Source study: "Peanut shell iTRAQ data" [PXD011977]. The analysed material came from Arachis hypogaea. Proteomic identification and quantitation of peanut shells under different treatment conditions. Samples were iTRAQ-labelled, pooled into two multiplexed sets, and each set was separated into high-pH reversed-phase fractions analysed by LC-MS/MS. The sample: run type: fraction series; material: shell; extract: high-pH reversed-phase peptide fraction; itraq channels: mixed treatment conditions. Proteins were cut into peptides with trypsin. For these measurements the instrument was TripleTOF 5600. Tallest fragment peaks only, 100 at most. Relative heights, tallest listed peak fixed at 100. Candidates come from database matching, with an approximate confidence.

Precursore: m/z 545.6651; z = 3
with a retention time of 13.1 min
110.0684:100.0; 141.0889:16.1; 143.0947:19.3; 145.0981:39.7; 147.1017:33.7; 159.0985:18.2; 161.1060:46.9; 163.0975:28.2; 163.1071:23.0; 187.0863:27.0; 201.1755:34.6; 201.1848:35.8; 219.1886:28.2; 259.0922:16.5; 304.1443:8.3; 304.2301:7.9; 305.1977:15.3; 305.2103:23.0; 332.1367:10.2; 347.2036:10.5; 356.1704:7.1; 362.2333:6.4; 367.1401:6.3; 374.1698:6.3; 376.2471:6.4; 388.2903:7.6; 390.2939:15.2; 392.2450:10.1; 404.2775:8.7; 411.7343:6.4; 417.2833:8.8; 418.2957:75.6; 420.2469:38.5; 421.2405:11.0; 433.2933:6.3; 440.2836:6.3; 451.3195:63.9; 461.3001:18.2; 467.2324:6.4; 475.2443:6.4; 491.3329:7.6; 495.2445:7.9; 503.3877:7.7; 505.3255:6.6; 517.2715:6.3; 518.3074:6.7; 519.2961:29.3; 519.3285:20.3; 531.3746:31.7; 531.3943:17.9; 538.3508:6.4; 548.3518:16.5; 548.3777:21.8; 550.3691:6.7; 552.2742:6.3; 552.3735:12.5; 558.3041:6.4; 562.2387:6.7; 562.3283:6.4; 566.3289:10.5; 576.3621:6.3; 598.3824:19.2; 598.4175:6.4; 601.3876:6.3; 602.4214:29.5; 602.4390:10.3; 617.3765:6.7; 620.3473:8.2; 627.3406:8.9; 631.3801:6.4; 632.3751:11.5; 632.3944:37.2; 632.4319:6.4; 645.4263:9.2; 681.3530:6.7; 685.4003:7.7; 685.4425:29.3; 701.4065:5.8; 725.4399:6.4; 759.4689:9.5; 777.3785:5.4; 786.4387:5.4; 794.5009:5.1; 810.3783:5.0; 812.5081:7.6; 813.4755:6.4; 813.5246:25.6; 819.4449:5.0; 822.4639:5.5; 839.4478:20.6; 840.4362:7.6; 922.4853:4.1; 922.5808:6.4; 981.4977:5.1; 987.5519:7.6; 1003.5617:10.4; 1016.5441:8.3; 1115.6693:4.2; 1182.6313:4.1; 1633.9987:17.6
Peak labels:
* 110.07 = imm H
* 305.21 = intact tag
* 390.29 = a1
* 411.73 = y4^2
* 418.30 = b1
* 451.32 = y1
* 503.39 = a2
* 519.30 = b7^2
* 531.37 = b2
* 598.38 = y2
* 602.42 = b3
* 685.40 = y3
* 813.52 = b5
* 822.46 = y4
* 1016.54 = y6-NH3
Candidates:
  (+304.21)-LIAPNHSFK(+304.21) (confidence 0.98)
Chemical formula: C62[13C]14H123N19[15N]2O18 | Calculated monoisotopic mass: 1633.9765 Da | Error: -1.9 ppm | Matched intensity: 30% | Bond coverage: 7 of 8 | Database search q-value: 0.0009